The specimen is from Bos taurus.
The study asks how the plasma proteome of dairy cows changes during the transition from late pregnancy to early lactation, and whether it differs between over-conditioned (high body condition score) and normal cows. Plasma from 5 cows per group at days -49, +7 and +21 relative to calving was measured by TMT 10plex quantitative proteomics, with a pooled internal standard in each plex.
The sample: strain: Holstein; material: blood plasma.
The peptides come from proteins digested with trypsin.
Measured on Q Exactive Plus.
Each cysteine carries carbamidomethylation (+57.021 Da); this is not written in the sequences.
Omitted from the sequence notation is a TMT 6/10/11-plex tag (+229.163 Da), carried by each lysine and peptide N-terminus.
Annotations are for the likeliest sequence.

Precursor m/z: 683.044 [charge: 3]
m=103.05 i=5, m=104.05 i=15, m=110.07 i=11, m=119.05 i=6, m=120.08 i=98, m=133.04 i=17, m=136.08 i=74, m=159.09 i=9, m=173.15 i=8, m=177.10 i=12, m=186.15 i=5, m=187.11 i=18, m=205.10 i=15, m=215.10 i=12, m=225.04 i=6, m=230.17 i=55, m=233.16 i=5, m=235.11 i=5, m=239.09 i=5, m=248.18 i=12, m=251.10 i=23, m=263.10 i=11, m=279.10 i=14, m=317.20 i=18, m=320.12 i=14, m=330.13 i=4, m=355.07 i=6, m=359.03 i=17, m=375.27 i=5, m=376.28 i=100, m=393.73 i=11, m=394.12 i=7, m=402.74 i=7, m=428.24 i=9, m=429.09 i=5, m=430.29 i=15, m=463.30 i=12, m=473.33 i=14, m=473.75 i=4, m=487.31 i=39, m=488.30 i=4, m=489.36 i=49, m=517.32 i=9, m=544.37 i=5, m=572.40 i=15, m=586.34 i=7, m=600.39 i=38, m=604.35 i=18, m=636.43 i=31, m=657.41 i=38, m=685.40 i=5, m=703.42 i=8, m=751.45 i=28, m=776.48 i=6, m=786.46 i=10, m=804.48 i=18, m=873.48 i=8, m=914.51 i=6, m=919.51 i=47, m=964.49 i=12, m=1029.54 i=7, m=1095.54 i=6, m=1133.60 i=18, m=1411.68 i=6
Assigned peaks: 120.08 Imm-F | 136.08 Imm-Y | 177.10 int. GF-CO | 187.11 int. DV-CO | 205.10 int. GF | 215.10 int. DV | 230.17 intact tag | 235.11 int. FD-CO | 251.10 int. DY-CO | 263.10 int. FD | 279.10 int. DY | 317.20 b1 | 320.12 int. GFD | 330.13 int. DVD | 376.28 y1 | 394.12 int. DYD | 430.29 b2 | 487.31 b3 | 489.36 y2 | 572.40 a4 | 600.39 b4 | 636.43 y3 | 657.41 b5 | 751.45 y4 | 776.48 a6 | 804.48 b6 | 914.51 y5 | 919.51 b7 | 1029.54 y6 | 1133.60 b9 | 1411.68 b11
Rank 1: SLGIGFDVDYDFLK
Conf.: confident
Modified residues: only the fixed ones | Elemental formula: C91[13C]8H149N17[15N]2O27 | Matched intensity: 75% | Cleavages seen: 13 of 13 | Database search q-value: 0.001 | Species: Bos taurus | Observed mass: 2046.110 Da | Specificity: one end was not made by the enzyme